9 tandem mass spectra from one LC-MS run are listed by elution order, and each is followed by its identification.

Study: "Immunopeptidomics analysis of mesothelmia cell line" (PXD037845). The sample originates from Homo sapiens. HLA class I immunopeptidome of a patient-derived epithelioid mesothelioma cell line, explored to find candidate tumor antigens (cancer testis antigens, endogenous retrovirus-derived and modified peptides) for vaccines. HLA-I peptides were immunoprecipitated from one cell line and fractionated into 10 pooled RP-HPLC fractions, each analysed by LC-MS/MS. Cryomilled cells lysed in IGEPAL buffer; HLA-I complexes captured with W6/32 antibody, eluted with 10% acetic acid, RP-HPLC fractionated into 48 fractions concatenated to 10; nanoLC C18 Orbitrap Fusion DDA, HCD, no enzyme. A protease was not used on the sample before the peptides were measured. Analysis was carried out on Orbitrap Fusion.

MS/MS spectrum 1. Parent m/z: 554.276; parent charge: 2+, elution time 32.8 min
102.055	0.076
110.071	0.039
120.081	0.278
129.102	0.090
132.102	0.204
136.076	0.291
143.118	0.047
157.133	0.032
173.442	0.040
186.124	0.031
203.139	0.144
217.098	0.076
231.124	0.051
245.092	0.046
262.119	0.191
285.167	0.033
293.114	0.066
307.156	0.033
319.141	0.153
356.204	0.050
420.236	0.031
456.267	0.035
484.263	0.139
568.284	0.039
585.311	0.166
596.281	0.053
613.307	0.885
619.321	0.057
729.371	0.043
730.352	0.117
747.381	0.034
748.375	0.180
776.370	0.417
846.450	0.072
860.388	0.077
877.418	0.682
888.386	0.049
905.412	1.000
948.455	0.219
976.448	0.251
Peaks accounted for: 132.10 y1, 203.14 y2, 285.17 b2, 356.20 b3, 484.26 b4, 613.31 b5, 307.16 b5++, 776.37 b6, 905.41 b7, 976.45 b8, 596.28 b5-NH3, 888.39 b7-NH3, 456.27 a4, 585.31 a5, 748.38 a6, 877.42 a7, 948.46 a8, 293.11 EY internal, 102.06 imm E, 136.08 imm Y
Matches:
* RQAQEYEAL, probability 0.98

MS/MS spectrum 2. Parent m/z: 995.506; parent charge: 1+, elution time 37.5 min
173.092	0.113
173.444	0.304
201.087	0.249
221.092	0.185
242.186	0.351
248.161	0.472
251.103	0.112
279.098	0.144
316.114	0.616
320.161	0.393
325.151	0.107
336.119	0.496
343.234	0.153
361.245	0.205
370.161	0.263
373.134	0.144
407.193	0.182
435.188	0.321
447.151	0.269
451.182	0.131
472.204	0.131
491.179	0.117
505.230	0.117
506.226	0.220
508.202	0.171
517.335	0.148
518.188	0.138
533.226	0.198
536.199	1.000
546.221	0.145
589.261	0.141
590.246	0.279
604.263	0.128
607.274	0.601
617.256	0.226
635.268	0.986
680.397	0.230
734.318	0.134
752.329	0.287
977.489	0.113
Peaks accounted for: 248.16 y2, 361.25 y3, 517.34 y5, 680.40 y6, 201.09 b2, 316.11 b3, 536.20 b5, 635.27 b6, 343.23 y3-H2O, 518.19 b5-H2O, 617.26 b6-H2O, 173.09 a2, 508.20 a5, 607.27 a6, 977.49 precursor-H2O, 221.09 YG internal, 242.19 IK internal, 251.10 DY-CO internal, 279.10 DY internal, 320.16 YGV internal, 336.12 DYG internal, 435.19 DYGV internal
Matches:
* AEDYGVIKT, probability 0.99

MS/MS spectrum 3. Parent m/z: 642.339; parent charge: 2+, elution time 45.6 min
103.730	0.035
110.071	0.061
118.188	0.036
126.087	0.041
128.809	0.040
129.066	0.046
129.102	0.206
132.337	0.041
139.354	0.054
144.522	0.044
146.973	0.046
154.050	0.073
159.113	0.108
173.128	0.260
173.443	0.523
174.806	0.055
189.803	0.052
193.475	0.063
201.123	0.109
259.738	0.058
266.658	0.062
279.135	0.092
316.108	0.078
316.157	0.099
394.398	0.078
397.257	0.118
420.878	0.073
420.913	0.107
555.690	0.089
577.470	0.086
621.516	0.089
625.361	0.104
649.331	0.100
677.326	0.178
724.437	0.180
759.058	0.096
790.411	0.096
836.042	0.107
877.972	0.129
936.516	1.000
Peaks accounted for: 397.26 y3, 625.36 y5, 724.44 y6, 936.52 y8, 201.12 b2, 129.10 y1-H2O, 173.13 a2, 677.33 PDVDLH internal, 110.07 imm H
Matches:
* ISM(ox)PDVDLHLK, probability 0.90

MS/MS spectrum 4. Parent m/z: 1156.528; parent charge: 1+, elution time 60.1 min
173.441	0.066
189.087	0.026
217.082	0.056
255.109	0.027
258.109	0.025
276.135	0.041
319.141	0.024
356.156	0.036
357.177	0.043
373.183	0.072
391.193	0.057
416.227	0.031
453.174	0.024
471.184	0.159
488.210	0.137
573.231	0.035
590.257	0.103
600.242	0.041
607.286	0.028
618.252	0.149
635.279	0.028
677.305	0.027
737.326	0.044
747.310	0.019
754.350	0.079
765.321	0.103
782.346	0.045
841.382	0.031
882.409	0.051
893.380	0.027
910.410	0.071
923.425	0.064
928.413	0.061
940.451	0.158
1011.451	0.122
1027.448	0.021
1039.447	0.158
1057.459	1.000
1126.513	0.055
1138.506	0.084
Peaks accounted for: 940.45 y7, 217.08 b2, 373.18 b3, 488.21 b4, 635.28 b5, 782.35 b6, 910.41 b7, 1039.45 b8, 357.18 y3-H2O, 923.43 y7-NH3, 471.18 b4-NH3, 618.25 b5-NH3, 765.32 b6-NH3, 893.38 b7-NH3, 189.09 a2, 607.29 a5, 754.35 a6, 882.41 a7, 1011.45 a8, 1138.51 precursor-H2O
Matches:
* SERDFFQEV, probability 0.99

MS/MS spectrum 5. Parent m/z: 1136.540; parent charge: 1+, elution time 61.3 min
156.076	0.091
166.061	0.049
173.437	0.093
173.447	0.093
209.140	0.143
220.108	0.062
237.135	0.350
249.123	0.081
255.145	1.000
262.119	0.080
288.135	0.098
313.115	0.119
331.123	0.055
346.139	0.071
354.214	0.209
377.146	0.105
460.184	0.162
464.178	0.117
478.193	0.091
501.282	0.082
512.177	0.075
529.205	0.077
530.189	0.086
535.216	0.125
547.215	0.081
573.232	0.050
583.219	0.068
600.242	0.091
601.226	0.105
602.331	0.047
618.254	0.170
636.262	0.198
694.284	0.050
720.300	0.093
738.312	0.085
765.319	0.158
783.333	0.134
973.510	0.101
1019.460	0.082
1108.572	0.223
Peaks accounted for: 255.15 y2, 354.21 y3, 501.28 y4, 602.33 y5, 535.22 b5, 636.26 b6, 783.33 b7, 1019.46 b9, 237.14 y2-H2O, 618.25 b6-H2O, 765.32 b7-H2O, 249.12 TF internal, 262.12 FN internal, 313.12 NDT-H2O internal, 331.12 NDT internal, 377.15 FND internal, 464.18 SFND internal, 478.19 FNDT internal
Matches:
* ASFNDTFVHV, probability 0.99

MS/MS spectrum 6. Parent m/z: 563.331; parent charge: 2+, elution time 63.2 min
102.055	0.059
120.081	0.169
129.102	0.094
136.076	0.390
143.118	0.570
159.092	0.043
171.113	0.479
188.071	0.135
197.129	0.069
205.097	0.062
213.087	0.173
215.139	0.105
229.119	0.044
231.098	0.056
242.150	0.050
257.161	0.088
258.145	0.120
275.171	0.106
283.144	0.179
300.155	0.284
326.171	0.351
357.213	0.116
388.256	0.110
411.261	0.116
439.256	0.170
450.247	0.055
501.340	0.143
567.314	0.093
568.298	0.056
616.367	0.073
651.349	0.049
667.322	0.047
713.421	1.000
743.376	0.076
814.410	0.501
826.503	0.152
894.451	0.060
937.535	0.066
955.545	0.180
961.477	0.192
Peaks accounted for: 275.17 y2, 388.26 y3, 501.34 y4, 616.37 y5, 713.42 y6, 357.21 y6++, 826.50 y7, 955.55 y8, 171.11 b2, 300.16 b3, 129.10 y1-H2O, 257.16 y2-H2O, 258.15 y2-NH3, 937.54 y8-H2O, 143.12 a2, 213.09 PD internal, 229.12 VE internal, 242.15 IQ internal, 326.17 IPD internal, 439.26 VEIP internal, 567.31 PDLIQ internal, 102.06 imm E
Matches:
* AVEIPDLIQK, probability 0.99

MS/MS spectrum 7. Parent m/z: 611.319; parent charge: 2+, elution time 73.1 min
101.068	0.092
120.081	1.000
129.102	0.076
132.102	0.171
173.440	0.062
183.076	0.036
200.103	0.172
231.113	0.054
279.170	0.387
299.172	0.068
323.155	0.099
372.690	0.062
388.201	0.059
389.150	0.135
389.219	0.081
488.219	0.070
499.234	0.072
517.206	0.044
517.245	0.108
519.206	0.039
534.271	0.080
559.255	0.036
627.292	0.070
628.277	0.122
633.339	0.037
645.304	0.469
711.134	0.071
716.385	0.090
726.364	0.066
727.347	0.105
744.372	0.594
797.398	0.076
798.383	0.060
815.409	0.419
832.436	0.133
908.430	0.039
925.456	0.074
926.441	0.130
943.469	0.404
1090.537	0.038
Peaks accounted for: 132.10 y1, 279.17 y2, 388.20 b3, 517.25 b4, 645.30 b5, 323.16 b5++, 744.37 b6, 372.69 b6++, 815.41 b7, 943.47 b8, 1090.54 b9, 389.22 y3-H2O, 499.23 b4-H2O, 627.29 b5-H2O, 628.28 b5-NH3, 726.36 b6-H2O, 727.35 b6-NH3, 797.40 b7-H2O, 798.38 b7-NH3, 925.46 b8-H2O, 926.44 b8-NH3, 200.10 AQ internal, 299.17 QVA internal, 389.15 QME internal, 488.22 MEQV internal, 517.21 QMEQ internal, 120.08 imm F
Matches:
* KQMEQVAQFL, probability 0.99

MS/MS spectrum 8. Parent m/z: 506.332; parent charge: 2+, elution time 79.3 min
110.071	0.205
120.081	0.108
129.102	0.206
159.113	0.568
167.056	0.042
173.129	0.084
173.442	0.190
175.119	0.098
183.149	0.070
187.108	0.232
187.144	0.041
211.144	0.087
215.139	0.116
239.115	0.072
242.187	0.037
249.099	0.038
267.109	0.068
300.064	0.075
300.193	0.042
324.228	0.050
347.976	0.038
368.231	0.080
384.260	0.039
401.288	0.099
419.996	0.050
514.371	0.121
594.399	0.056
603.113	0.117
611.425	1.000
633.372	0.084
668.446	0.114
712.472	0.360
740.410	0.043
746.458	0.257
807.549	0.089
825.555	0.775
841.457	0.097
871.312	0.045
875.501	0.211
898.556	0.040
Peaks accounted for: 175.12 y1, 401.29 y3, 514.37 y4, 611.43 y5, 712.47 y6, 825.56 y7, 187.11 b2, 300.19 b3, 384.26 y3-NH3, 594.40 y5-NH3, 807.55 y7-H2O, 159.11 a2, 183.15 PL-CO internal, 187.14 LT-CO internal, 211.14 PL internal, 215.14 LT internal, 324.23 PLL internal
Matches:
* SVLTPLLLR, probability 0.98

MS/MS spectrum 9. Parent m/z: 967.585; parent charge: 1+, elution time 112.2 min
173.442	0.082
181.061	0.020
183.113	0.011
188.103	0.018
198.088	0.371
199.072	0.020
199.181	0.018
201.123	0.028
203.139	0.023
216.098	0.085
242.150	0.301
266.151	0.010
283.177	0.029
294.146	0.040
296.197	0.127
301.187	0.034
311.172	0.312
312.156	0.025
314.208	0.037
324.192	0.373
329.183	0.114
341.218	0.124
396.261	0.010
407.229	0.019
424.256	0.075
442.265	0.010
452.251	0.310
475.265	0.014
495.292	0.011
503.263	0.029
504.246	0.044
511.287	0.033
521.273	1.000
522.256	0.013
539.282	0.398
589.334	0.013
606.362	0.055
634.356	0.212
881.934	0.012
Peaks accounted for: 203.14 y2, 324.19 b3, 452.25 b4, 539.28 b5, 521.27 b5-H2O, 522.26 b5-NH3, 634.36 b6-H2O, 183.11 a2, 296.20 a3, 424.26 a4, 511.29 a5, 188.10 QS-CO internal, 198.09 QS-H2O internal, 201.12 SL internal, 216.10 QS internal, 242.15 IQ internal, 311.17 IQS-H2O internal, 314.21 SLI internal, 329.18 IQS internal, 341.22 VIQ internal, 442.27 IQSL internal
Matches:
* (pyro)-QVIQSLIAL, probability 0.99